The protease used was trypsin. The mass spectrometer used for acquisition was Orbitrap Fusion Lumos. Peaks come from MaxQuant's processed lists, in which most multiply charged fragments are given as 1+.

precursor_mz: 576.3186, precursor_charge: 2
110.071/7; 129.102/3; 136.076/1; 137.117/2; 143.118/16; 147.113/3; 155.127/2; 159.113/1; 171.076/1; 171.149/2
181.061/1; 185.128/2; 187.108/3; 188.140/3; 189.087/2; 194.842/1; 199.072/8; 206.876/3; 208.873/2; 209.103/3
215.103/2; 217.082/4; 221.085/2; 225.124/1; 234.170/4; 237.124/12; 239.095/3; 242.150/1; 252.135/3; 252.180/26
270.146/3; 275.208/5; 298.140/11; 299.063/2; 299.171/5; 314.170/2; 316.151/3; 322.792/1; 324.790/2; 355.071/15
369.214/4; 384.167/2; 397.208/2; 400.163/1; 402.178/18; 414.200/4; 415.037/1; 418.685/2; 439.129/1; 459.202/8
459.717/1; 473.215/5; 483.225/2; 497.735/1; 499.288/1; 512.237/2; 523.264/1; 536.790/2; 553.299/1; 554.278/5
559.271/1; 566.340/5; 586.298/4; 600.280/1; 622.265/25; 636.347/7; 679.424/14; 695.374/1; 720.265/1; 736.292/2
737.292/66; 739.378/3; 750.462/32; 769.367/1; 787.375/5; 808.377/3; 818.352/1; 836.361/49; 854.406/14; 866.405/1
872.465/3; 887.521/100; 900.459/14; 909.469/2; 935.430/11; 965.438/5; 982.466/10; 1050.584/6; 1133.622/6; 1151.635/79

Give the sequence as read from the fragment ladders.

The precursor appears at m/z 576.3186 with charge 2+; its neutral mass is 1150.623 Da.

y series, C-terminal residue first, counted from water plus a proton (19.018):
y1 155.127: +136.109 = K(+8.01)
y2 252.180: +97.053 = P
y? 566.340: +314.160 = a gap (could be K + W, in either order)
y? 679.424: +113.084 = L/I
y? 750.462: +71.038 = A
y? 887.521: +137.059 = H
y? 1050.584: +163.063 = Y
Step from the final y ion to the whole peptide (MH+): 101.05 = T

The b series goes from the N-terminus, and its starting value is a proton (1.007):
b? 402.178: +401.171 = a gap (residues unknown)
b? 473.215: +71.037 = A
b? 586.298: +113.083 = L/I
b? 787.375: +201.077 = a gap (could be N + S, in either order)
b? 900.459: +113.084 = L/I
Delta mass, final b ion to full peptide (MH+ minus water): 233.16 = a gap (residues unknown)

Sequence with mass gaps: TYHAL[201.077]LPK(+8.01). L stands for leucine or isoleucine, which have the same mass.

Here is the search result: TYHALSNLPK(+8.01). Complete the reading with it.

SN accounts for the 201.077 gap (calc. 201.075).
The whole peptide comes to 1150.623 Da, against 1150.623 measured.

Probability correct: 0.99
Annotated peaks: 887.521 is y8; 1151.635 is p; 750.462 is y7; 252.180 is y2; 402.178 is b3; 900.459 is b8; 679.424 is y6; 237.124 is a2; 110.071 is Imm-H; 1050.584 is y9; 566.340 is y5; 473.215 is b4; 787.375 is b7; 234.170 is y2-H2O; 586.298 is b5; 872.465 is a8; 137.117 is y1-H2O; 155.127 is y1; 384.167 is b3-H2O; 769.367 is b7-H2O; 136.076 is Imm-Y